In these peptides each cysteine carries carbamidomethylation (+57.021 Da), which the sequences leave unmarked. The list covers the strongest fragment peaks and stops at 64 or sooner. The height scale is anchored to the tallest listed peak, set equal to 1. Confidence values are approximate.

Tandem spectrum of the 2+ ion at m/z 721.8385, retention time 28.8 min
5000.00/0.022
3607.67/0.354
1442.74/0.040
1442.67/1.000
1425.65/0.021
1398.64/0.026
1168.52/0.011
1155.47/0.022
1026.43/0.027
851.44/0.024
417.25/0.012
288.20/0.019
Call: TNFNDRYDELR (prob. 0.90)
Error: +2.7 ppm; Bonds covered: 3 of 10; Measured neutral mass: 1441.662 Da; Order not shown by the fragments: T1-D5, R6-D8, L10-R11
Annotated peaks: y2 (288.20) | y3 (417.25) | y6 (851.44) | b8 (1026.43) | b9 (1155.47) | parent (1442.67)

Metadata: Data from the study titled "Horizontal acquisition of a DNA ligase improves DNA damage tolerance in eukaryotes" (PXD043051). This sample is of Adineta vaga origin. Sample conditions: material: whole animal soluble protein extract. For digestion, trypsin was used. Instrument of acquisition: timsTOF Pro.